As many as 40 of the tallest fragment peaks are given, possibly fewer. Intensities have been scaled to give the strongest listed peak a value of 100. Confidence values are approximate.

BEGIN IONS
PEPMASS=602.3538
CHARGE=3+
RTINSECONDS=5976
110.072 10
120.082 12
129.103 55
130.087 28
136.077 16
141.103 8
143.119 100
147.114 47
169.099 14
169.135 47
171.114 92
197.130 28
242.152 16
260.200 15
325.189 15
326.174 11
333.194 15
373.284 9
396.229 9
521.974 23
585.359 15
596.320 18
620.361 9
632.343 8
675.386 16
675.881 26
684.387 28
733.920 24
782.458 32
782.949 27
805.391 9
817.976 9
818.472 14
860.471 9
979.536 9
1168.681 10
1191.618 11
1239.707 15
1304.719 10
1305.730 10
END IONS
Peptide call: GLAPVQAYLH(cam)IPDIIK
Estimated confidence: 70%
Next best: anything else (30%)
Peak annotations: y(1) (147.114), y(2) (260.200), y(3) (373.284), y(5) (585.359), y(9) (1168.681), y(10) (1239.707), y(10)++ (620.361), y(11)++ (684.387), y(12)++ (733.920), y(13)++ (782.458), y(13)+++ (521.974), y(14)++ (817.976), b(2) (171.114), b(3) (242.152), y(1)-H2O (129.103), y(1)-NH3 (130.087), y(11)-H2O++ (675.386), y(11)-NH3++ (675.881), a(2) (143.119), internal AP-CO (141.103), internal AP (169.099), internal PV-CO (169.135), internal PV (197.130), internal PVQ (325.189), internal IPD (326.174), internal APVQ (396.229), immonium H (110.072), immonium Y (136.077), y(14)++ 13C (818.472)

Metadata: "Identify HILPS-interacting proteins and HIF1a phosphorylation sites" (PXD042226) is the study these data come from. The specimen is from Homo sapiens. Experimental condition: material: RNA pull-down eluate; treatment: bait: biotinylated sense HILPS RNA. The proteins were cleaved with trypsin. Instrument = Q Exactive; fragmentation = HCD.